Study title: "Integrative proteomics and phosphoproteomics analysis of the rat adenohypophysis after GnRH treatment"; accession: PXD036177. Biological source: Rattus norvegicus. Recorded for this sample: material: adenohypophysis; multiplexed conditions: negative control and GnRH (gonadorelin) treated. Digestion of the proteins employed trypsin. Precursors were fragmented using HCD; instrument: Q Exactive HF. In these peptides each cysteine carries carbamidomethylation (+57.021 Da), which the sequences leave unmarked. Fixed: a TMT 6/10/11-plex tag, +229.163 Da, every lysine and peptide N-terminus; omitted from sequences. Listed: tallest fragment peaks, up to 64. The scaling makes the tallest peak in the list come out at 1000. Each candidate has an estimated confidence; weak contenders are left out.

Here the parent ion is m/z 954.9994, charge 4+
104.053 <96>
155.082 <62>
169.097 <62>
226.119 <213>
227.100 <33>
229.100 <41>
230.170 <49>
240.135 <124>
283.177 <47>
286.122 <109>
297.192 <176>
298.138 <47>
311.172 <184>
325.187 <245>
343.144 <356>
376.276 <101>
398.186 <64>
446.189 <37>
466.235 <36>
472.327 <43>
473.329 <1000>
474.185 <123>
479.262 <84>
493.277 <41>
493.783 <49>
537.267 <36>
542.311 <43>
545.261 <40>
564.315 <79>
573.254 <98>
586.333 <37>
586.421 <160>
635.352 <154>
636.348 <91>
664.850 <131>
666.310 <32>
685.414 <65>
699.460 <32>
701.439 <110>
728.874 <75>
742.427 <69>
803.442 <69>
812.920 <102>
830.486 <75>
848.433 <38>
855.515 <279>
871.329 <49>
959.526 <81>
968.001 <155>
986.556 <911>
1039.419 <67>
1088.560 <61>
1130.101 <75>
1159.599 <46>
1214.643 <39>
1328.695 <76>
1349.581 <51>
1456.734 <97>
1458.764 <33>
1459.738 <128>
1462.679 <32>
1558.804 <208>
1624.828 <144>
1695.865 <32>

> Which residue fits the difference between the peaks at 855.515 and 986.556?
The gap equals 131.041 and corresponds to methionine (M), which has a residue mass of 131.040.

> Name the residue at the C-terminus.
Lysine, written K.

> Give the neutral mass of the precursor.
The value is 3815.968 Da, the product of (m/z − 1.00728) and 4.

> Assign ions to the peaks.
104.053 → M immonium
155.082 → int. PG
169.097 → int. PA
226.119 → int. PGA
229.100 → int. MP
230.170 → tag ion
240.135 → int. PAA
286.122 → int. PMG
298.138 → int. APE
311.172 → int. PAAA
325.187 → int. VPGA
343.144 → int. PMGG
376.276 → y1
473.329 → y2
474.185 → int. PMGGM
479.262 → int. PAAAPA
493.277 → int. PGAVPA
537.267 → int. PAPEAA
573.254 → int. PMGGMV
586.333 → b3
586.421 → y3
685.414 → b4
701.439 → y4
728.874 → y11++
742.427 → b5
812.920 → y13++
830.486 → y5
848.433 → y14++
855.515 → b6
959.526 → y6
968.001 → y17++
986.556 → b7
1088.560 → y7
1130.101 → y21++
1159.599 → y8
1214.643 → b9
1328.695 → b11
1456.734 → y11
1459.738 → b12
1558.804 → b13
1624.828 → y13
1695.865 → y14

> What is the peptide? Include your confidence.
- IQDVGLMPMGGMVPGAVPAAAPAPEAAEEEDLPK [0.99]